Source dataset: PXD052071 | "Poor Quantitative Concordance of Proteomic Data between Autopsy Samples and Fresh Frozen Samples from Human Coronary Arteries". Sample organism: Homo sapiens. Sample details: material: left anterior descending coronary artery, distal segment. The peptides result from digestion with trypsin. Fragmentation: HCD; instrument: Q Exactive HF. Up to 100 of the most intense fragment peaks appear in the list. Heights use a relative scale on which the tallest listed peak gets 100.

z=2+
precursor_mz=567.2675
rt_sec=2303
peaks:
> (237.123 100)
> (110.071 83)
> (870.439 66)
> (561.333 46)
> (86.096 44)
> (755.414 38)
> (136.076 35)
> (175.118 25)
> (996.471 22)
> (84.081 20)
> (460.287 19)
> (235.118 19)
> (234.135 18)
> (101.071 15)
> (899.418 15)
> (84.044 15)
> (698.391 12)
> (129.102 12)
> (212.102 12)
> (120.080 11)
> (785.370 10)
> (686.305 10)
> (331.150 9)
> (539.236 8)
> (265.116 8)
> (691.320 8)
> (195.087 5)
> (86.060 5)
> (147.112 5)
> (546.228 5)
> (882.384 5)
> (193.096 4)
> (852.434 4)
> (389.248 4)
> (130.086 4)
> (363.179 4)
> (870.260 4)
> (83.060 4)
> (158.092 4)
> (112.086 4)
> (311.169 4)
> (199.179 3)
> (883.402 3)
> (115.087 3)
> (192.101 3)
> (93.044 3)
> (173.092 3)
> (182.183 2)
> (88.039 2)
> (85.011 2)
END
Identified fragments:
* 110.071 = Imm-H
* 112.086 = Imm-R-NH3
* 120.080 = Imm-F
* 158.092 = y1-NH3
* 175.118 = y1
* 235.118 = b2
* 311.169 = int. PNV
* 331.150 = b3-H2O
* 539.236 = y4
* 686.305 = y5
* 785.370 = y6
* 882.384 = y7-NH3
* 899.418 = y7
* 996.471 = y8
Matches:
- HPNVFGFC(cam)R (prob. 99%)
Elemental formula: C51H72N16O12S
Precursor mass error: -2.8 ppm
Bond coverage: 6 of 8
From protein: Histidine-rich glycoprotein (HRG, P04196)
Taxon: Homo sapiens
Order not fixed by the main ion series: G6-C8